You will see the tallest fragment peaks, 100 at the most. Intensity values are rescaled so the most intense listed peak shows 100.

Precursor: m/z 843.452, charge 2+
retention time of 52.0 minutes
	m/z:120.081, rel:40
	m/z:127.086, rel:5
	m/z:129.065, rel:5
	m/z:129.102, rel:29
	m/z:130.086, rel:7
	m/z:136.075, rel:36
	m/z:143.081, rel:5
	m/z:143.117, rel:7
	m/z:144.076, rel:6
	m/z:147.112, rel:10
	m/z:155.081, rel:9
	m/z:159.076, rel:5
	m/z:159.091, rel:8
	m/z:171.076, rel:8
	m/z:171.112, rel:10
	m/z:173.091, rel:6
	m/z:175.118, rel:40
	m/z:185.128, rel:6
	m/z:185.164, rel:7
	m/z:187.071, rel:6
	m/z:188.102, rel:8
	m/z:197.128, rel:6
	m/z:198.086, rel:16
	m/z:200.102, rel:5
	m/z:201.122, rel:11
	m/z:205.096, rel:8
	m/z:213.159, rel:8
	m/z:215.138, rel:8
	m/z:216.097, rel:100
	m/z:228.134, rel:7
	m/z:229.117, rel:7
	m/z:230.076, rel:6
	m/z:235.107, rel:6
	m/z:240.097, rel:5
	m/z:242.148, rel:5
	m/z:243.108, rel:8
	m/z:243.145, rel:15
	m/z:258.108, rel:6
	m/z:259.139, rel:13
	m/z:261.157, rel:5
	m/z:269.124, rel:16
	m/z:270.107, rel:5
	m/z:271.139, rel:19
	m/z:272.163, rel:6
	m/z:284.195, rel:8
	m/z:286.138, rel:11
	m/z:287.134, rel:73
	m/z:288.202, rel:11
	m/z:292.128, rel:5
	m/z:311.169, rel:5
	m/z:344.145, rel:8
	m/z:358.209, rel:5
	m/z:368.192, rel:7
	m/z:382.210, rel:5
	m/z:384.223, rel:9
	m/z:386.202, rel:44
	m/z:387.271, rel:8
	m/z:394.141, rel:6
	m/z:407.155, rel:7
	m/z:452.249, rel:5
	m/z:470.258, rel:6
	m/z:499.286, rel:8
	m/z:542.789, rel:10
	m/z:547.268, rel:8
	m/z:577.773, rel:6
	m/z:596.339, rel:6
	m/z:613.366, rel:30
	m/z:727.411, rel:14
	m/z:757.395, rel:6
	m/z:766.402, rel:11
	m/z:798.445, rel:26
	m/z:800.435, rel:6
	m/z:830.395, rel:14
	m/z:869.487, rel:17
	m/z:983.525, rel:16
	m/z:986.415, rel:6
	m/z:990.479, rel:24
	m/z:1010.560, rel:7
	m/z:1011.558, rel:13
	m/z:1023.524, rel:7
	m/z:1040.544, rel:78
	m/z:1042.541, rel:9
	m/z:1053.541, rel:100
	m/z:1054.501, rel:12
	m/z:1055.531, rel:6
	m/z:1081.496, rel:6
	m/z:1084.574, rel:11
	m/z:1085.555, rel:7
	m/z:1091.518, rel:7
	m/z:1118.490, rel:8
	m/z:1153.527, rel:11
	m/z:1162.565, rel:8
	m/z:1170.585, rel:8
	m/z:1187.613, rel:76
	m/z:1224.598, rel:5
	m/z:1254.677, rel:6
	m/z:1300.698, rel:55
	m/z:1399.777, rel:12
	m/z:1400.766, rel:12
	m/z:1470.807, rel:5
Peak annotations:
immonium F 120.081
internal-AA 143.081
internal-AV-CO 143.117
internal-TA-H2O 155.081
internal-AV 171.112
internal-TA 173.091
y1 175.118
internal-VL-CO 185.164
a2 188.102
b2-H2O 198.086
internal-EV-CO 201.122
internal-FG 205.096
internal-VL 213.159
b2 216.097
internal-EV 229.117
internal-GNA 243.108
a3 259.139
internal-LF 261.157
b3-H2O 269.124
b3-NH3 270.107
internal-AVL 284.195
b3 287.134
y2 288.202
a4 358.209
b4-H2O 368.192
b4 386.202
y3 387.271
b5 499.286
y5-NH3 596.339
y5 613.366
y6 727.411
y7 798.445
y8 869.487
y9 983.525
y10-NH3 1023.524
y10 1040.544
b11-H2O 1055.531
b12 1170.585
y11 1187.613
y12 1300.698
y13 1399.777
y14 1470.807
Proposed sequence: NTAVLFGNAANPEVIR
Conf.: 99%
Molecular formula: C74H120N22O23 | Calculated mass: 1684.8897 Da | Matched intensity: 58% | Bond coverage: 14 of 15 | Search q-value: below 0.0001 | Source protein: Calmodulin (PTTT1_LOCUS22633, A0A8J9S521) | Organism: Phaeodactylum tricornutum | Measured neutral mass: 1684.889 Da

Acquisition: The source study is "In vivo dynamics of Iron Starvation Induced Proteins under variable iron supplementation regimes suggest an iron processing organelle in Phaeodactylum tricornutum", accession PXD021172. The specimen is from Phaeodactylum tricornutum. Sample details: material: cells. Proteins were digested with trypsin. The data come from Q Exactive Plus.